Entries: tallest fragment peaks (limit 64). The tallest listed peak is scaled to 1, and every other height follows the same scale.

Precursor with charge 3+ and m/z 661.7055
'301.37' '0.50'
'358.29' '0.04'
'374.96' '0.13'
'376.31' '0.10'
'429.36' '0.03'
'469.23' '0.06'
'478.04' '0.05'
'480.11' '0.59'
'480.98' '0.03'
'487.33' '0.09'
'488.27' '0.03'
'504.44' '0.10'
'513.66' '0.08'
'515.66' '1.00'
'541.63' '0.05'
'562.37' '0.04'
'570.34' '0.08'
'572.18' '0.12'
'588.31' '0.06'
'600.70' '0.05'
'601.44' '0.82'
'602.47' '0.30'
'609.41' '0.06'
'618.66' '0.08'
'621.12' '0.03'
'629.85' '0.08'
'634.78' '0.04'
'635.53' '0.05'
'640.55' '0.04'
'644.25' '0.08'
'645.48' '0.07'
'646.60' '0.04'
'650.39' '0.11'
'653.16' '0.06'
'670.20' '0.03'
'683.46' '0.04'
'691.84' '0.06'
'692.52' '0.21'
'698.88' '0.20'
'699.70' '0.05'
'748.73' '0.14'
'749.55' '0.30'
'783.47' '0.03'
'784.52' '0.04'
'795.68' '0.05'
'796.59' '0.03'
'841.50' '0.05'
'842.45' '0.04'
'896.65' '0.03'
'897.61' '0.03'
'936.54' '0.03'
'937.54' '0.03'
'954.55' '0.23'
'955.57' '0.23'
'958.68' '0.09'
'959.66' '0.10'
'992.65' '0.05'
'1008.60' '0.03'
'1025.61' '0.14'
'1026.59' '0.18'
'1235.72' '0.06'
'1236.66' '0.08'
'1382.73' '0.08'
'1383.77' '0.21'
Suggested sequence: EEEVTGPVIAPLFPQK[+229.1629], probability 99%
Error: +1.0 ppm; Bonds covered: 10 of 15; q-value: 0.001; Taxon: Homo sapiens
Annotated peaks: y(3)++ (301.37), y(4)++ (374.96), y(1) (376.31), b(9)++ (478.04), y(6)++ (480.11), b(4) (487.33), b(4) M+1 (488.27), y(2) (504.44), b(10)++ (513.66), y(7)++ (515.66), b(5)-H2O (570.34), y(8)++ (572.18), b(5) (588.31), y(3) (601.44), y(3) M+1 (602.47), b(12)-H2O++ (609.41), b(12)++ (618.66), y(10)++ (670.20), y(11)++ (698.88), y(4) or y(12)++ (748.73), b(15)-H2O++ (795.68), b(8) (841.50), b(9)-H2O (936.54), b(9) (954.55), y(6) (958.68), b(10) (1025.61), b(12) (1235.72), b(13) (1382.73)

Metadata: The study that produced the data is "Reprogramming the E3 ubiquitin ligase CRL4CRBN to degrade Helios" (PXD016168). The sample derives from Homo sapiens. The sample: run type: fraction series; strain: Jurkat; material: cells; health: T-cell acute lymphoblastic leukemia cell line; time: 4 hours; tmt channels: vehicle (DMSO) x3, ALV1 1 µM, ALV2 1 µM; fraction: 20. Proteins were proteolysed with trypsin. MS instrument: Orbitrap Fusion Lumos | fragmentation: CID. Expect fragment mass errors of up to 0.5 m/z.